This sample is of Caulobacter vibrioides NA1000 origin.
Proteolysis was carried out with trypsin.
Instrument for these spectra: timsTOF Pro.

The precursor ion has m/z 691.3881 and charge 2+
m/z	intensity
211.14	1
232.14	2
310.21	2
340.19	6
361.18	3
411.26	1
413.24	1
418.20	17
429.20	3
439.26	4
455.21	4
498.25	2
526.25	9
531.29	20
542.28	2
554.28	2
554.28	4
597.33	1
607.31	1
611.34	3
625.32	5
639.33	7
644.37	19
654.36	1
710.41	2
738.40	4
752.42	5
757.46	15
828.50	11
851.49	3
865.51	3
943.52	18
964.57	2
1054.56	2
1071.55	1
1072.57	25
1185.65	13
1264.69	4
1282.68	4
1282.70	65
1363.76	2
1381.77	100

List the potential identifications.
VPIEDALLLGEGR, probability 99%

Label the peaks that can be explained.
mz,ion
1381.77,p
1282.70,y12
1072.57,y10
531.29,y5
644.37,y6
943.52,y9
418.20,y4
757.46,y7
1185.65,y11
828.50,y8
526.25,internal PIEDA
639.33,internal PIEDAL
340.19,internal PIE
625.32,b6
554.28,b5
439.26,b4
455.21,internal PIED
1264.69,y12-H2O
738.40,b7
851.49,b8
429.20,internal IEDA
361.18,y3
310.21,b3
710.41,a7
964.57,b9
232.14,y2
1054.56,y10-H2O
597.33,a6
413.24,internal DALL
211.14,internal PI
411.26,a4
607.31,b6-H2O

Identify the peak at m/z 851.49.
m/z 851.49 is labelled b8, which refers to the first 8 residues (VPIEDALL), charge 1+.